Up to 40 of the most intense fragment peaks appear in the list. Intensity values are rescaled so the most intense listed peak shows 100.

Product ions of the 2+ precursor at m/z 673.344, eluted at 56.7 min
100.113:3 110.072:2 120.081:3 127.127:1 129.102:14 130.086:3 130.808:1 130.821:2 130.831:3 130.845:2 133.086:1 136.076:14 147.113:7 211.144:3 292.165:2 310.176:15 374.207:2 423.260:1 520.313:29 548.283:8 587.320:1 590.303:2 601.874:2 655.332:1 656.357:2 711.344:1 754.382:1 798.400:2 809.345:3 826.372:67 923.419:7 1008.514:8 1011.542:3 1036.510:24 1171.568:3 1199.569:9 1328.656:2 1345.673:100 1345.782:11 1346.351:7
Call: RIYDYDPLYK - 99%
Formula: C64H92N14O18; Monoisotopic mass: 1344.6714 Da; Bond coverage: 6 of 9; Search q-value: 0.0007; Precursor neutral mass: 1344.673 Da; Order not fixed by the main ion series: R1-D4
Fragment assignments:
147.113  y1 +K
310.176  y2 +Y
423.260  y3 +L
520.313  y4 +P
798.400  y6 +YD
548.283  b4
711.344  b5 +Y
826.372  b6 +D
923.419  b7 +P
1036.510  b8 +L
1199.569  b9 +Y
129.102  y1-H2O
130.086  y1-NH3
292.165  y2-H2O
1171.568  y9-H2O
809.345  b6-NH3
1008.514  a8
1345.673  precursor
211.144  int(PL)
374.207  int(PLY)
136.076  imm. Y

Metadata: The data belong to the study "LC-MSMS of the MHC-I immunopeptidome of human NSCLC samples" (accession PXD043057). Organism of origin: Homo sapiens. Proteogenomic study of the MHC class I immunopeptidome of primary non-small cell lung cancer tumors, using sample-specific RNA-seq databases to identify MHC I-associated peptides and classify them as mutated or unmutated tumor antigens. All runs are tumor samples from individual patients, some injected twice, with no treatment or control groups. The sample: material: lung tumor tissue; clinical group: non-small cell lung carcinoma; extract: MHC class I immunoprecipitation (W6/32), eluted peptides. Which protease was used? None; the peptides were measured undigested. For these measurements the instrument was orbitrap.